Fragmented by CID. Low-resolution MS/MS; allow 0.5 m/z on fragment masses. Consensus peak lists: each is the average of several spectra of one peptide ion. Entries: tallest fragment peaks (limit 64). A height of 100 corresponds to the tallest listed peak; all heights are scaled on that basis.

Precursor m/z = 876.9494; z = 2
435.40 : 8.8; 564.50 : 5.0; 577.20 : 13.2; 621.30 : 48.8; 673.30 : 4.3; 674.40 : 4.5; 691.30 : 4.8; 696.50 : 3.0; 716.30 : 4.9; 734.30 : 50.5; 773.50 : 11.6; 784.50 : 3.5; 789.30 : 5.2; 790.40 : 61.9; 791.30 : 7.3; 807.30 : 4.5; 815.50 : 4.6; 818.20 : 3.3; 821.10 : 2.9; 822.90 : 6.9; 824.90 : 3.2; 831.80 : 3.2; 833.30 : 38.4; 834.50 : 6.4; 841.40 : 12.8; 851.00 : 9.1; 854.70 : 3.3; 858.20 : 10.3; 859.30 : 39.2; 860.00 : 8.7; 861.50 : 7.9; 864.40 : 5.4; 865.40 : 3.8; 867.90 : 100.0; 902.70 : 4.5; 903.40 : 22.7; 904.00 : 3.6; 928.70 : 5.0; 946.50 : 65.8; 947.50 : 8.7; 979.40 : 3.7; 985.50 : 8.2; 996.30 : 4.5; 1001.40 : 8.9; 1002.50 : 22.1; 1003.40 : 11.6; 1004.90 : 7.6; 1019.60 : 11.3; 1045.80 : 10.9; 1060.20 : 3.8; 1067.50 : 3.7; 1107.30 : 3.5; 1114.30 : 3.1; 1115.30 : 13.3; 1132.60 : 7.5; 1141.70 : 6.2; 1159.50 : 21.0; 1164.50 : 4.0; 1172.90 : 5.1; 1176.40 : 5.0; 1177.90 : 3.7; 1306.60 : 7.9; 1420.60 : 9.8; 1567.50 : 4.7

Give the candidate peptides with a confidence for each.
QGFNFNVLVLGESGSGK
ID confidence: secure, 99%

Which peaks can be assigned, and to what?
mz,ion
435.40,y(5)
577.20,b(5)-NH3
621.30,y(7)
691.30,b(6)-NH3
716.30,y(8)-H2O
734.30,y(8)
784.50,y(15)++
789.30,b(7)-H2O
790.40,b(7)-NH3
791.30,b(7)-NH3 isotope
807.30,b(7)
815.50,y(9)-H2O
833.30,y(9)
867.90,precursor-H2O++
903.40,b(8)-NH3
946.50,y(10)
947.50,y(10) isotope
1001.40,b(9)-H2O
1002.50,b(9)-NH3
1003.40,b(9)-NH3 isotope
1019.60,b(9)
1045.80,y(11)
1132.60,b(10)
1141.70,y(12)-H2O
1159.50,y(12)
1306.60,y(13)
1420.60,y(14)